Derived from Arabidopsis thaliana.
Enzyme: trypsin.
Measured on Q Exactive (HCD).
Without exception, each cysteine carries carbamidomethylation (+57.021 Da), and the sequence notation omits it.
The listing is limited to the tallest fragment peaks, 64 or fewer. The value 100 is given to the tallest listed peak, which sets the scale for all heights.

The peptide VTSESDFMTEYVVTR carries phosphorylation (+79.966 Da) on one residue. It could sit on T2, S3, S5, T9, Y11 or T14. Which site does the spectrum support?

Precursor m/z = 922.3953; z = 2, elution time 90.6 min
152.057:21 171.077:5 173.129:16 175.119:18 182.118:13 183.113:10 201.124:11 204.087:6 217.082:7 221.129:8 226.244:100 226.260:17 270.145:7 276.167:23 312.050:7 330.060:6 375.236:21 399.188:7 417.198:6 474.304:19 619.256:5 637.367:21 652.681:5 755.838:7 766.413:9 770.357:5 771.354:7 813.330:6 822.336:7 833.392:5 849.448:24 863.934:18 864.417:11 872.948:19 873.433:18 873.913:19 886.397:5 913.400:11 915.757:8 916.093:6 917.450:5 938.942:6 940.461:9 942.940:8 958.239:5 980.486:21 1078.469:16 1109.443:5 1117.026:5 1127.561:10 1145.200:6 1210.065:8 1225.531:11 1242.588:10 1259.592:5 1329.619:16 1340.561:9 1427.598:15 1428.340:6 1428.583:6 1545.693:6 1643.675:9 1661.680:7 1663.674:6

The site of modification is T9; the peptide is VTSESDFMT(+79.97)EYVVTR. The observation of y5 at 637.367 and y6 at 766.413 is consistent with T9 and inconsistent with Y11. Ion evidence (y8 at 1078.469, y9 at 1225.531 and y10 at 1340.561) fits T9, not S5. With the modification on T9 there is a fit to y2 at 276.167, y3 at 375.236 and y5 at 637.367; with it on T14 there is not.

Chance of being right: 99%
Assigned peaks: {"y7-98": 849.448, "y2": 276.167, "y3": 375.236, "y5": 637.367, "y8-98": 980.486, "y4": 474.304, "y1": 175.119, "y11-98": 1329.619, "a2": 173.129, "y8": 1078.469, "y11": 1427.598, "b2": 201.124, "y9": 1225.531, "y10-98": 1242.588, "y9-98": 1127.561, "b2-18": 183.113, "y13": 1643.675, "y6": 766.413, "y10": 1340.561, "y13^2+": 822.336, "b3-18": 270.145, "b4-18": 399.188, "int(SE)": 217.082, "b4": 417.198, "y13-98": 1545.693, "y13-18^2+": 813.330, "b10-98": 1109.443, "b6": 619.256}